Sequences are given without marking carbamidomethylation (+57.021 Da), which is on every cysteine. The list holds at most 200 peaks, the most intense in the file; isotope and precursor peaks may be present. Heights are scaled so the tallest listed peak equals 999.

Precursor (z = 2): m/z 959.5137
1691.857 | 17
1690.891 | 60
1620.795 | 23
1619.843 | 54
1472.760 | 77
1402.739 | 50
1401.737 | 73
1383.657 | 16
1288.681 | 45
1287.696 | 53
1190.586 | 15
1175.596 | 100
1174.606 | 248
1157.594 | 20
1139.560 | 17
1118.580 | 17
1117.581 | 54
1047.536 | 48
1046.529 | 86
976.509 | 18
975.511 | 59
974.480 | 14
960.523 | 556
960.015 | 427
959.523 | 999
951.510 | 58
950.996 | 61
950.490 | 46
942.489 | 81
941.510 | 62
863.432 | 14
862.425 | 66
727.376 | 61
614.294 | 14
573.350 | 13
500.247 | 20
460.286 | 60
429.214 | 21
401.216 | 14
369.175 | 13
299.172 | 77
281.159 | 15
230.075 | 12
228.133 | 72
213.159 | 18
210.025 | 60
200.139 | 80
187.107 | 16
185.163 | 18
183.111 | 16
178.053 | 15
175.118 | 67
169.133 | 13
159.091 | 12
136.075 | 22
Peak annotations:
175.118: y1
460.286: y4
862.425: y8
975.511: y9
1046.529: y10
1117.581: y11
1174.606: y12
1287.696: y13
1401.737: y14
1472.760: y15
1619.843: y16
1690.891: y17
228.133: b2
299.172: b3
1157.594: y12-NH3
281.159: b3-H2O
429.214: b4-NH3
500.247: b5-NH3
614.294: b6-NH3
727.376: b7-NH3
200.139: a2
950.490: precursor-H2O²⁺
950.996: precursor-NH3²⁺
863.432: y8 M+1
976.509: y9 M+1
1047.536: y10 M+1
1118.580: y11 M+1
1402.739: y14 M+1
Rank 1: QVAFANLGAALSEADTALR
Reliability: fairly confident
Modifications: none; Elemental formula: C83H136N24O28; Mass error: +9.0 ppm; Bond coverage: 12 of 18; From protein: Formate-dependent phosphoribosylglycinamide formyltransferase (purT, Q9HXP3); Organism: Pseudomonas aeruginosa; Order not fixed by the main ion series: Q1-V2, S12-D15, T16-L18

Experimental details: The sample originates from Pseudomonas aeruginosa PAO1. Sample details: strain: PAO1; material: cell lysate; medium: iron-starvation medium. Protein digestion was performed with trypsin. Instrument: Q Exactive.